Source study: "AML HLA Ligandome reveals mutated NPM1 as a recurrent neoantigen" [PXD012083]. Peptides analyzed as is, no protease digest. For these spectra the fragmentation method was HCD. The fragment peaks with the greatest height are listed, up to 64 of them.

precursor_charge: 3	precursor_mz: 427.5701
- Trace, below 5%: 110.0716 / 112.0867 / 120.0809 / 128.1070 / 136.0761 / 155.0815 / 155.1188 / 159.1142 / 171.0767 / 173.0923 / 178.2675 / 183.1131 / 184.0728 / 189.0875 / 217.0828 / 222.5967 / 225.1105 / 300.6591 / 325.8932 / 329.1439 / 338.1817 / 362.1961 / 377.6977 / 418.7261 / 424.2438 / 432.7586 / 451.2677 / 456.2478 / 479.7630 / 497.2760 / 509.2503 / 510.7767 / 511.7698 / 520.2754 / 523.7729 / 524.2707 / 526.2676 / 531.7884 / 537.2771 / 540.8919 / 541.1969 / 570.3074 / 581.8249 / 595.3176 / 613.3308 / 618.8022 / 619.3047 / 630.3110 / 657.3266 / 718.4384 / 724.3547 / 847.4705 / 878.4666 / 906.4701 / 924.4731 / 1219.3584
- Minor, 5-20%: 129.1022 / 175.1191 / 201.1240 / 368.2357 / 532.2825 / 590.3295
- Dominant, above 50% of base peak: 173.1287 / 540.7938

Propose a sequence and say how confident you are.
TVSEEKRIYR
Estimated confidence: 0.99

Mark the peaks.
540.7938 -> y8²⁺, 173.1287 -> a2, 368.2357 -> y5²⁺, 532.2825 -> y8-NH3²⁺, 590.3295 -> y9²⁺, 175.1191 -> y1, 201.1240 -> b2, 189.0875 -> internal SE-CO, 432.7586 -> y6²⁺, 531.7884 -> y8-H2O²⁺, 217.0828 -> internal SE, 497.2760 -> y7²⁺, 718.4384 -> y5-NH3, 451.2677 -> y3, 136.0761 -> imm(Y), 338.1817 -> y2, 183.1131 -> b2-H2O, 112.0867 -> imm(R-NH3), 424.2438 -> y6-NH3²⁺

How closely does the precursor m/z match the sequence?
theoretical_mz=427.5701; error=0.0 ppm.